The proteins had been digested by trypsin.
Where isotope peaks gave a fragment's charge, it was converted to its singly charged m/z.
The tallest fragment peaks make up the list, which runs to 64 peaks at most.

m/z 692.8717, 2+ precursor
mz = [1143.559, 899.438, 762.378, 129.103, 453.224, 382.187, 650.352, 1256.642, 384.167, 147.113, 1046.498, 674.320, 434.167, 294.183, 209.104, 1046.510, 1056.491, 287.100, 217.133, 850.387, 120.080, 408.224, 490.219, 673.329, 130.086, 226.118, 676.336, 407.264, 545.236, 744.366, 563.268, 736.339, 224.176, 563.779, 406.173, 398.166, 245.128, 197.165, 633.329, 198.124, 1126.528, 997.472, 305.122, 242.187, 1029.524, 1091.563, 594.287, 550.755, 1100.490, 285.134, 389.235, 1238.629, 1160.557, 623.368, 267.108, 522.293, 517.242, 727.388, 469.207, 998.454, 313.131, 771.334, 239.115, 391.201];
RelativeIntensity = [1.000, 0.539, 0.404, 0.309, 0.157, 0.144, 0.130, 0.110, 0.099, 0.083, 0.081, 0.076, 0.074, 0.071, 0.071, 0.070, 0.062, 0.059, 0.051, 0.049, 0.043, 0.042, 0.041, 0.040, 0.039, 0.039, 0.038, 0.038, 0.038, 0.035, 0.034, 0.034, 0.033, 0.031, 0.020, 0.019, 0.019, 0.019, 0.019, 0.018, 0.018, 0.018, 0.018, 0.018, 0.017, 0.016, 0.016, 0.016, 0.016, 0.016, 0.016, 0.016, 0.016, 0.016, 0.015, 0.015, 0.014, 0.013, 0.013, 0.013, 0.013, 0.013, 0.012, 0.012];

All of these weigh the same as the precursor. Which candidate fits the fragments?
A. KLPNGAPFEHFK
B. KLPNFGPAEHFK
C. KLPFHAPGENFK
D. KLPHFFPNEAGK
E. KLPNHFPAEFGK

Final answer: C, KLPFHAPGENFK.

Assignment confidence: 99%
Fragment annotation:
mz,ion
120.08,imm F
129.10,y1-H2O+
130.09,y1-NH3+
147.11,y1+
209.10,HA internal
217.13,PF-CO internal
224.18,b2-H2O+
226.12,APG internal
242.19,b2+
245.13,PF internal
285.13,FH internal
294.18,y2+
382.19,PFH internal
391.20,y3-NH3+
398.17,PGEN internal
408.22,y3+
453.22,PFHA internal
545.24,PGENF internal
594.29,y5+
623.37,b5+
673.33,y6-H2O+
674.32,y6-NH3+
744.37,y7-H2O+
762.38,y7+
899.44,y8+
1046.51,y9+
1091.56,b10+
1126.53,y10-NH3+
1143.56,y10+
1238.63,b11+
1256.64,y11+